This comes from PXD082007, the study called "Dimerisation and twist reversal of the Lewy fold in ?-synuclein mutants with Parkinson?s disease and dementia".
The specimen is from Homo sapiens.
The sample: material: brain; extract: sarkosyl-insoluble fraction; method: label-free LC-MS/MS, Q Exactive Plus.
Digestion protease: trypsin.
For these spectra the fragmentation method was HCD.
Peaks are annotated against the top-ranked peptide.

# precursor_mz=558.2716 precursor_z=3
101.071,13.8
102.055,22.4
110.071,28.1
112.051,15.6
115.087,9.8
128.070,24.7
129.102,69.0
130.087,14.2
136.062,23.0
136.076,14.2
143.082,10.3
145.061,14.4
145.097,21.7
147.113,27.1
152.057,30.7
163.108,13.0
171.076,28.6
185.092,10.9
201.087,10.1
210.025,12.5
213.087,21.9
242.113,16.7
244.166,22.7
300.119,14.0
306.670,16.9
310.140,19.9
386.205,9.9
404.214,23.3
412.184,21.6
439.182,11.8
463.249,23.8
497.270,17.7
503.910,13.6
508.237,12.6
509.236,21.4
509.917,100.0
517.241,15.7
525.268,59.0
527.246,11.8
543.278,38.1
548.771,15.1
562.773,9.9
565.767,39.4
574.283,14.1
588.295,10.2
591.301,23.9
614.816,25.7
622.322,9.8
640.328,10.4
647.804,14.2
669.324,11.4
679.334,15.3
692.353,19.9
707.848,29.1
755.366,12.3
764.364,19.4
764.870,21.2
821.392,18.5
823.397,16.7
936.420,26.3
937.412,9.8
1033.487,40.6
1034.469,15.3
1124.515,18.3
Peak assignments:
147.113  y1
463.249  y4
591.301  y5
692.353  y6
821.392  y7
936.420  y8
1033.487  y9
517.241  y9++
565.767  y10++
622.322  y11++
543.278  b5
640.328  b6
129.102  y1-H2O
130.087  y1-NH3
574.283  y5-NH3
508.237  y9-H2O++
412.184  b4-H2O
525.268  b5-H2O
102.055  a1
310.140  int(PPD)
439.182  int(PPDE)
101.071  imm. Q
Proposed sequence: EGKDIPPDETQSTQK
Match confidence: 99%
Alternative assignments: none
Mods: none
Chemical formula: C69H113N19O29
Calculated monoisotopic mass: 1671.7952 Da
Intensity explained: 41%
Backbone bonds with an ion: 9 of 14
Protein's organism: Homo sapiens
Residues the ladder does not order: E1-D4, S12-Q14